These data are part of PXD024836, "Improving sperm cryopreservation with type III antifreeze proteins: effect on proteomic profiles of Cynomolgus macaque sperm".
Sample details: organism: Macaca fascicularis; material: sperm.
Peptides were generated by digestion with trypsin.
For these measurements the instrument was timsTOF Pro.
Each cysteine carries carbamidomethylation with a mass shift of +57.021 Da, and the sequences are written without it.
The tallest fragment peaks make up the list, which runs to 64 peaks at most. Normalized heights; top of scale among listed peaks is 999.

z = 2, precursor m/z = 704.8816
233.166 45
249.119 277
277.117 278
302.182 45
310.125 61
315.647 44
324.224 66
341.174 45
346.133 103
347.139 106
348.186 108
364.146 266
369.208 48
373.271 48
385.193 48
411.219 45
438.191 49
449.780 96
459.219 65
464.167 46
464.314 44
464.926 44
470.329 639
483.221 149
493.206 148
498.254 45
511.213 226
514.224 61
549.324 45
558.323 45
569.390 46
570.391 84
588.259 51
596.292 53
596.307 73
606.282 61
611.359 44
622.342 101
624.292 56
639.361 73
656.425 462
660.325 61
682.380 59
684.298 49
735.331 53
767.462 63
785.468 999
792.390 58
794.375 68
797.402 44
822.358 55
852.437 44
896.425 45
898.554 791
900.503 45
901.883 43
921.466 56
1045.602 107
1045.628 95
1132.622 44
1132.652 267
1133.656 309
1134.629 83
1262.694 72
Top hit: FESFIESVPLLK (prob. 0.99)
Modified residues: none | Elemental formula: C68H105N13O19 | Calculated mass: 1407.7650 Da | Mass error: -11.6 ppm | Intensity explained: 73% | Backbone bonds with an ion: 8 of 11
Assignments: a2 249.12, b2 277.12, int PLL 324.22, b3-H2O 346.13, int SFI 348.19, b3 364.15, y3 373.27, y8^2 449.78, y4 470.33, a4 483.22, b4-H2O 493.21, b4 511.21, y10-NH3^2 558.32, y5 569.39, b5-H2O 606.28, y11-H2O^2 622.34, b5 624.29, y6 656.43, b6-H2O 735.33, y7-H2O 767.46, y7 785.47, b7-H2O 822.36, y8 898.55, y9 1045.63, y10 1132.65, y10 isotope 1133.66